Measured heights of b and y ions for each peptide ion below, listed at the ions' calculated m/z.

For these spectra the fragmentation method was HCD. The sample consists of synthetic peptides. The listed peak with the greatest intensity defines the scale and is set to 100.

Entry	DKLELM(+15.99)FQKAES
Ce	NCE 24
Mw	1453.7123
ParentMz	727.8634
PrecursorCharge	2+
m/e  abundance  ion
244.129  19  b2
357.213  14  b3
434.225  19  y4
486.256  14  b4
562.283  5  y5
599.340  10  b5
610.821  43  b10++
670.350  14  y11++
675.342  100  b11++
709.352  14  y6
746.375  10  b6
856.387  14  y7
893.444  5  b7
969.471  14  y8
1021.502  14  b8
1098.514  10  y9
1149.597  10  b9
1211.598  10  y10

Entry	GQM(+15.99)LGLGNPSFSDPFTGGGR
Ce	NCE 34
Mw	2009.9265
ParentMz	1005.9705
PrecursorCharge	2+
m/e  abundance  ion
175.119  10  y1
186.087  7  b2
232.140  2  y2
333.123  14  b3
346.183  10  y4
446.207  2  b4
447.231  4  y5
503.228  4  b5
616.312  3  b6
673.334  4  b7
691.352  100  y7
806.379  5  y8
893.411  8  y9
1040.480  8  y10
1127.512  4  y11
1224.564  60  y12
1338.607  10  y13
1395.629  30  y14
1508.713  6  y15
1565.734  8  y16
1678.818  3  y17

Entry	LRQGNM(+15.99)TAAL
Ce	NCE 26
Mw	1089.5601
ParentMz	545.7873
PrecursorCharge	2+
m/e  abundance  ion
132.102  26  y1
203.139  63  y2
270.192  8  b2
274.176  5  y3
358.679  10  b6++
375.224  3  y4
409.203  34  b7++
444.721  71  b8++
455.272  2  b4
480.240  61  b9++
569.315  7  b5
716.351  18  b6
817.398  27  b7
821.382  4  y8
888.436  100  b8
959.473  48  b9
977.483  4  y9

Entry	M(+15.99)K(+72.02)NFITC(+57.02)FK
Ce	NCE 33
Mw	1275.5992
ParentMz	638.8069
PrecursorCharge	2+
m/e  abundance  ion
147.113  100  y1
294.181  49  y2
348.159  28  b2
462.202  15  b3
609.270  15  b4

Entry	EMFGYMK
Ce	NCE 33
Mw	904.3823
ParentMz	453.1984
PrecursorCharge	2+
m/e  abundance  ion
147.113  61  y1
261.090  6  b2
278.153  65  y2
323.157  3  y5++
441.217  24  y3
498.238  100  y4
645.307  60  y5
776.347  4  y6

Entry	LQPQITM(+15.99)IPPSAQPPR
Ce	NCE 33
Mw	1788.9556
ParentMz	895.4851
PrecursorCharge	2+
m/e  abundance  ion
175.119  7  y1
242.150  7  b2
272.172  1  y2
339.203  15  b3
369.224  11  y3
425.233  2  y8++
467.261  1  b4
497.283  2  y4
568.320  2  y5
655.352  2  y6
752.405  5  y7
774.914  7  y14++
828.428  1  b7
849.458  100  y8
941.512  1  b8
962.542  13  y9
1109.577  6  y10
1210.625  18  y11
1323.709  7  y12
1548.820  6  y14

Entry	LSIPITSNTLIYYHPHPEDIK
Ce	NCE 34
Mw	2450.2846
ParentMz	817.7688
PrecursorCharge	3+
m/e  abundance  ion
147.113  68  y1
201.123  74  b2
260.197  54  y2
314.207  35  b3
601.319  74  y5
738.378  19  y6
835.431  100  y7
964.481  37  y16++
972.490  20  y8
1021.023  27  y17++
1069.549  39  y18++
1135.553  20  y9
1298.616  76  y10
1411.700  43  y11

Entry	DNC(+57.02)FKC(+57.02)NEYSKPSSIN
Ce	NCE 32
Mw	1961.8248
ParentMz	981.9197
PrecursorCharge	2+
m/e  abundance  ion
133.061  9  y1
230.077  18  b2
246.145  5  y2
333.177  4  y3
390.108  65  b3
517.262  100  y5
537.176  10  b4
645.357  18  y6
665.271  4  b5
713.835  6  y12++
732.389  18  y7
772.319  3  b12++
787.369  4  y13++
825.302  18  b6
859.351  4  b14++
867.385  5  y14++
895.452  15  y8
915.893  8  b15++
924.406  4  y15++
939.345  8  b7
1024.495  4  y9
1068.387  15  b8
1138.537  8  y10
1231.451  10  b9
1298.568  10  y11
1318.483  7  b10
1426.663  3  y12
1446.578  7  b11

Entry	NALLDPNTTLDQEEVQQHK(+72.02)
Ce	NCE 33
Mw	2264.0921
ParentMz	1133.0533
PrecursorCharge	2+
m/e  abundance  ion
356.193  100  y2
484.251  31  y3
612.310  51  y4
711.378  49  y5
821.389  27  y13++
840.421  26  y6

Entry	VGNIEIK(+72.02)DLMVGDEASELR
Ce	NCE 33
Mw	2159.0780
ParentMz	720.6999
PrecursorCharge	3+
m/e  abundance  ion
157.097  4  b2
175.119  14  y1
271.140  8  b3
288.203  17  y2
384.224  4  b4
413.737  2  b7++
417.246  9  y3
504.278  17  y4
513.267  8  b5
575.315  24  y5
626.351  15  b6
671.358  3  b12++
704.357  24  y6
819.384  18  y7
826.467  3  b7
876.406  100  y8
941.494  28  b8
975.474  46  y9
1054.578  17  b9
1106.515  14  y10
1185.618  6  b10
1219.599  2  y11
1334.626  3  y12

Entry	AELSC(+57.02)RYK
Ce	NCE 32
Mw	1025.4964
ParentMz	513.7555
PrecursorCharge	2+
m/e  abundance  ion
147.113  13  y1
201.087  72  b2
310.176  4  y2
313.658  2  y4++
314.171  5  b3
357.174  16  y5++
401.203  2  b4
413.716  60  y6++
466.277  5  y3
478.237  22  y7++
626.308  27  y4
713.340  100  y5
717.335  6  b6
826.424  84  y6
880.398  4  b7
955.467  5  y7

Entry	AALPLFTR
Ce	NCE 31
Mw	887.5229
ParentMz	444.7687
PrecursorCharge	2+
m/e  abundance  ion
143.081  10  b2
175.119  5  y1
256.166  3  b3
276.167  2  y2
317.190  36  y5++
373.732  2  y6++
423.235  23  y3
536.319  21  y4
633.372  100  y5
746.456  7  y6
817.493  1  y7

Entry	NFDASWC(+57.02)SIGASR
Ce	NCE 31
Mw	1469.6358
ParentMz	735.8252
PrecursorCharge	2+
m/e  abundance  ion
175.119  14  y1
262.119  57  b2
262.151  12  y2
333.188  7  y3
377.146  40  b3
390.210  47  y4
448.183  12  b4
468.721  3  y8++
503.294  14  y5
535.215  6  b5
590.326  46  y6
750.356  87  y7
936.436  79  y8
1023.468  100  y9
1094.505  58  y10
1209.532  95  y11
1356.600  2  y12

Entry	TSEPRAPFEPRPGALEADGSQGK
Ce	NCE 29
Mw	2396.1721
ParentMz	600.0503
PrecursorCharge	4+
m/e  abundance  ion
147.113  7  y1
189.087  19  b2
204.134  13  y2
419.225  4  y4
476.246  29  y5
508.246  4  b9++
565.278  3  y12++
591.273  28  y6
662.310  25  y7
691.855  44  y14++
694.024  100  y20+++
732.022  4  b21+++
737.038  54  y21+++
739.373  3  b7
747.378  28  b14++
756.376  4  y15++
766.049  59  y22+++
791.353  7  y8
803.920  31  b15++
829.910  4  y16++
868.442  29  b16++
886.442  3  b8
903.960  3  b17++
1015.484  4  b9
1129.548  3  y12